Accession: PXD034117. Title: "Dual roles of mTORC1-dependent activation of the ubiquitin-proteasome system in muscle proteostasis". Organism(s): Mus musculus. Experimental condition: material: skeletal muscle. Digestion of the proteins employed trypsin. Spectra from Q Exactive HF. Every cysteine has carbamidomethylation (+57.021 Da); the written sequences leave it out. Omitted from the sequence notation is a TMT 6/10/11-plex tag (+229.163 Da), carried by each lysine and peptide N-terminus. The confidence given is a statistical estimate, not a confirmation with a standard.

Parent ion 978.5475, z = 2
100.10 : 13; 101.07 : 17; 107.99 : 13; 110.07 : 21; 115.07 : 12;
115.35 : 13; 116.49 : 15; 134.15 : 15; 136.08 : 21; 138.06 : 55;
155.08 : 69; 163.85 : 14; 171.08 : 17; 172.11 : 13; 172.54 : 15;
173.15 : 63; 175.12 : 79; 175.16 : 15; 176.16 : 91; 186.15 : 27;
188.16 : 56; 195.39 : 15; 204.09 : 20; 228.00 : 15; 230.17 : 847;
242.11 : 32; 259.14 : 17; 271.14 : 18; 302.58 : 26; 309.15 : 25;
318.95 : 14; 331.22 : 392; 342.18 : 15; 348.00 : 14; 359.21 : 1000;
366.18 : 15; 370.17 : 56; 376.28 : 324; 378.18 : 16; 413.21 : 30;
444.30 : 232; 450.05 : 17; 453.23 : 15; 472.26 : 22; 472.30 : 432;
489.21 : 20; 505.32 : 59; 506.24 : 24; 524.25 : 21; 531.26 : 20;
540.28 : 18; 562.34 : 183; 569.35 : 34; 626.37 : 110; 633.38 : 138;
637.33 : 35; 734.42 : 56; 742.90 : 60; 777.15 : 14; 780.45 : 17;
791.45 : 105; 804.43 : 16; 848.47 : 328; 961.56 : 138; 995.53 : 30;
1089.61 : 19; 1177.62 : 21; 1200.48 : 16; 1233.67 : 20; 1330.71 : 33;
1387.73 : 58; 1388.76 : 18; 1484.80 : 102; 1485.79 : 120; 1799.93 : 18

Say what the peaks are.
[(359.21, "b(1)"), (230.17, "tag ion"), (472.30, "b(2)"), (331.22, "a(1)"), (848.47, "y(7)"), (376.28, "y(1)"), (444.30, "a(2)"), (562.34, "y(3)"), (633.38, "y(4)"), (961.56, "y(8)"), (1485.79, "y(14) iso1"), (626.37, "b(4)"), (791.45, "y(6)"), (1484.80, "y(14)"), (155.08, "internal-PG"), (742.90, "y(14)++"), (505.32, "y(2)"), (1387.73, "y(13)"), (734.42, "y(5)"), (370.17, "internal-PGSQ"), (569.35, "b(3)"), (1330.71, "y(12)"), (242.11, "internal-PGS"), (995.53, "b(8)"), (309.15, "internal-PGPG"), (524.25, "internal-PGPGSQ"), (1233.67, "y(11)"), (1089.61, "y(9)"), (540.28, "internal-PGSQLG"), (101.07, "imm. Q"), (780.45, "b(6)")]

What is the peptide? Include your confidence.
ELPGPGSQLGGTAGEK
Confidence in the match: confident

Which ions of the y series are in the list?
y1, y2, y3, y4, y5, y6, y7, y8, y9, y11, y12, y13 and y14.

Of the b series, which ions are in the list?
b1, b2, b3, b4, b6 and b8.

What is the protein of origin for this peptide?
Translation initiation factor eIF2B subunit delta (Eif2b4, Q61749), residues 75 to 90.

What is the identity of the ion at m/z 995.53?
The ion observed at m/z 995.53 is b(8). It represents the first 8 residues (ELPGPGSQ), charge 1+.